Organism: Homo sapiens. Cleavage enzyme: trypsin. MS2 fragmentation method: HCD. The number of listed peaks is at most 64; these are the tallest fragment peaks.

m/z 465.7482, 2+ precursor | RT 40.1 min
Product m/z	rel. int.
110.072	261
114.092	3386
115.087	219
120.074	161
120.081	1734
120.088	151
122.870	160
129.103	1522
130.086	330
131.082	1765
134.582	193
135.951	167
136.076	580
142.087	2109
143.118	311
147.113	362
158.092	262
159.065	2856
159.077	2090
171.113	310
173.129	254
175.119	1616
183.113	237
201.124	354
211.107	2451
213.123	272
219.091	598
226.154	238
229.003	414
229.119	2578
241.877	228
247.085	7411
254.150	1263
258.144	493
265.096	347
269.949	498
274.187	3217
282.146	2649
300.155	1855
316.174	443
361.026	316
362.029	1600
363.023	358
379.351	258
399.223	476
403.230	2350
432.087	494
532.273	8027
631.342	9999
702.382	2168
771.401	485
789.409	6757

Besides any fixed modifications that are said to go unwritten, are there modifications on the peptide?
Yes, list acetylation on the N-terminus.

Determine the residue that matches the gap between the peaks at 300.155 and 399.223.
The residue matching the gap of 99.068 is valine (V), residue mass 99.068.

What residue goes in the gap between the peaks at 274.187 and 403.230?
gap=129.043; residue=glutamate (E); residue mass=129.043

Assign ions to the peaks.
114.09 -> a1 | 131.08 -> internal-SA-CO | 142.09 -> b1 | 143.12 -> internal-AV-CO | 158.09 -> y1-NH3 | 159.08 -> internal-SA | 171.11 -> internal-AV | 175.12 -> y1 | 201.12 -> a2 | 211.11 -> b2-H2O | 229.12 -> b2 | 258.14 -> internal-SAV | 274.19 -> y2 | 282.15 -> b3-H2O | 300.16 -> b3 | 316.17 -> y5++ | 399.22 -> b4 | 403.23 -> y3 | 532.27 -> y4 | 631.34 -> y5 | 702.38 -> y6 | 771.40 -> y7-H2O | 789.41 -> y7

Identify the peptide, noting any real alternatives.
[+42.0106]-VSAVEEVR (0.99)

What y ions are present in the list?
y1, y2, y3, y4, y5, y6 and y7.

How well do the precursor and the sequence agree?
m/z (calc) = 465.7482; error = 0.0 ppm.

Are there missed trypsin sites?
The peptide contains none.